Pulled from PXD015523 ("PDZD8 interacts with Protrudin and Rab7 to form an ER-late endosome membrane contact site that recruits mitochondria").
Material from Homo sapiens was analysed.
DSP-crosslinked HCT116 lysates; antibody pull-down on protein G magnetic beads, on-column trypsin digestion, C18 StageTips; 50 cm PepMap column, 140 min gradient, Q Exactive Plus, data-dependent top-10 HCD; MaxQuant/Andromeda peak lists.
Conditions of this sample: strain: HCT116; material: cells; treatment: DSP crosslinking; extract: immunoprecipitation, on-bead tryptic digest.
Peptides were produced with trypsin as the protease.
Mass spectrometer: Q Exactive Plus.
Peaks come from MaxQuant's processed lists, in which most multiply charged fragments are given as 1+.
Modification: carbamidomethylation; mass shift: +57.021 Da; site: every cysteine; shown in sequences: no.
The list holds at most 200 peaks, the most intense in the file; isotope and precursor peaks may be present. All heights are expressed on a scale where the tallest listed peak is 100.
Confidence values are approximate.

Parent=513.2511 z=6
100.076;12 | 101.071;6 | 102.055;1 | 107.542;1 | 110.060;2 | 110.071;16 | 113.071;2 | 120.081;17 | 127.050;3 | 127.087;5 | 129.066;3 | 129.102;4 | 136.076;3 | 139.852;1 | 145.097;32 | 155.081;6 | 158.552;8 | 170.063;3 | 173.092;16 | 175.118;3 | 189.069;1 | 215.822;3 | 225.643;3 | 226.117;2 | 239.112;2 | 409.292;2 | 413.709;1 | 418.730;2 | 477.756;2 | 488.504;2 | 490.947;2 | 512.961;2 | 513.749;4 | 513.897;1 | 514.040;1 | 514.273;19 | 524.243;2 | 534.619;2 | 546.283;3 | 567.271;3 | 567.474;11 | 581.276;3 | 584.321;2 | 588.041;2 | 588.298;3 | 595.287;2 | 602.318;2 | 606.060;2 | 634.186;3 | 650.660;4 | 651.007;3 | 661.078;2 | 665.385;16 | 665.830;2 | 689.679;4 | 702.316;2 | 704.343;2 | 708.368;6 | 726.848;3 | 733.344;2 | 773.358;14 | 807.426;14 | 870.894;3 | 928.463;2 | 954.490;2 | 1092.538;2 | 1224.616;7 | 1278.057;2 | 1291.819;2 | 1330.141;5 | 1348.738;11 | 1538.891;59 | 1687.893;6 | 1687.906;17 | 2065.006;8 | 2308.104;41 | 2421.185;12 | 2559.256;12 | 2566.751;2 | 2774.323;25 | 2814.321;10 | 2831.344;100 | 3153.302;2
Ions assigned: 175.12 y1+, 225.64 y3++, 708.37 y5+, 807.43 y6+, 954.49 y7+, 477.76 y7++, 546.28 y8++, 1687.91 y13+, 650.66 y15+++, 2065.01 y16+, 2308.10 y19+, 2421.19 y20+, 1330.14 y22++, 2774.32 y23+, 2831.34 y24+, 173.09 b2+, 2814.32 y24-NH3+, 155.08 b2-H2O+, 226.12 b3-H2O+, 145.10 a2+, 101.07 AG-CO internal, 129.07 AG internal, 239.11 TH internal, 102.06 Imm-E, 110.07 Imm-H, 120.08 Imm-F
Best hit: ATAGDTHLGGEDFDNRLVNHFVEEFKR, probability 0.99
Molecular formula: C134H200N40O44
Monoisotopic mass: 3073.4642 Da
Intensity explained: 56%
Bond coverage: 15 of 26
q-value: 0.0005
Protein: Heat shock 70 kDa protein 1A (HSPA1A, P0DMV8)
Protein's organism: Homo sapiens
Measured neutral mass: 3073.463 Da
Stretches of unproven order: A1-T2, T6-H7, G9-E11, F13-D14, N15-N19, F25-K26